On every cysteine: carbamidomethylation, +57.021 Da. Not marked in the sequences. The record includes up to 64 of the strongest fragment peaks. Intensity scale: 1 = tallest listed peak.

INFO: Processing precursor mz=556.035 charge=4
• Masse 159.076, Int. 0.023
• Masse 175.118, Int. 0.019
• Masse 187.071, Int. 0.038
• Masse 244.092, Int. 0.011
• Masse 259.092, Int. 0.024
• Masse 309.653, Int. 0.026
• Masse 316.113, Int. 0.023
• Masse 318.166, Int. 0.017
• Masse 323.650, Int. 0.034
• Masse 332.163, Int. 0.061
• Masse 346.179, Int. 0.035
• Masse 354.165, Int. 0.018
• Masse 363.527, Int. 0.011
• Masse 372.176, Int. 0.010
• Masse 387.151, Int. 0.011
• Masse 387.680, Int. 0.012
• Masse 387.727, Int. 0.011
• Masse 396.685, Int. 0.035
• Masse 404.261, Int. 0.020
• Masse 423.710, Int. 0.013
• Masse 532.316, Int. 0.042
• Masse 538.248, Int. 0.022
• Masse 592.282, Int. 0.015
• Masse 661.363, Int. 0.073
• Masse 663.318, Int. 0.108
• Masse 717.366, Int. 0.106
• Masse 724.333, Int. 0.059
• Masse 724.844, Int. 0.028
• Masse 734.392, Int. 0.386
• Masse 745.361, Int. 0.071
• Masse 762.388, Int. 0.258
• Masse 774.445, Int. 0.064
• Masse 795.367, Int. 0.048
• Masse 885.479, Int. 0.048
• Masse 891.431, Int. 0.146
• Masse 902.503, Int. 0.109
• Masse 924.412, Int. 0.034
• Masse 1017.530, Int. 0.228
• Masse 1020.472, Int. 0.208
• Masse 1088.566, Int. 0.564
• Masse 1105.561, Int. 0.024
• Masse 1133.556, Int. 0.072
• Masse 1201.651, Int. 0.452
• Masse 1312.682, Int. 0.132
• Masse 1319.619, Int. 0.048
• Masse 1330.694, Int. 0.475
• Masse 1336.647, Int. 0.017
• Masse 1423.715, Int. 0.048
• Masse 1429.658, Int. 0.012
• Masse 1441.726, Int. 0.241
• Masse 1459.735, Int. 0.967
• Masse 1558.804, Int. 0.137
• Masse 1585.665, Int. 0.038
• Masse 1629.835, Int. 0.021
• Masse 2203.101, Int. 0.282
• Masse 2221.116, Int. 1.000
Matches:
#1 [-17.0265]-QKHSQAVEELADQLEQTKR - very high
Mods: cyclisation to pyroglutamate on the N-terminus; Formula: C93H153N29O34; Calculated monoisotopic mass: 2220.1135 Da; Share of listed intensity explained: 88%; Bonds covered: 13 of 18; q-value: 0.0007; Taxon: Mus musculus
Annotation: {"y(1) +R": 175.118, "y(3) +TK": 404.261, "y(4) +Q": 532.316, "y(5) +E": 661.363, "y(6) +L": 774.445, "y(6)^2": 387.727, "y(7) +Q": 902.503, "y(8) +D": 1017.530, "y(9) +A": 1088.566, "y(9)^3": 363.527, "y(10) +L": 1201.651, "y(11) +E": 1330.694, "y(12) +E": 1459.735, "y(13) +V": 1558.804, "y(14) +A": 1629.835, "b(5)": 592.282, "b(6) +A": 663.318, "b(6)^2": 332.163, "b(7) +V": 762.388, "b(8) +E": 891.431, "b(9) +E": 1020.472, "b(10) +L": 1133.556, "b(12) +AD": 1319.619, "y(7)-NH3": 885.479, "y(11)-H2O": 1312.682, "y(12)-H2O": 1441.726, "b(6)-NH3^2": 323.650, "b(7)-NH3": 745.361, "b(13)-H2O": 1429.658, "a(7)": 734.392, "a(10)": 1105.561, "precursor": 2221.116, "internal-AD-CO": 159.076, "internal-AD": 187.071, "internal-DQ": 244.092, "internal-EE": 259.092, "internal-EEL-H2O": 354.165, "internal-EEL": 372.176}

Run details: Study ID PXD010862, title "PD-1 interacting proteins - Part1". The sample under study is from Mus musculus. Sample details: material: CD4+ effector T cells; extract: Strep-Tactin affinity purification of PD-1 complexes. Enzyme: trypsin. The data come from Orbitrap Fusion Lumos. Fragment peaks have been charge-reduced to 1+ wherever their charge could be determined.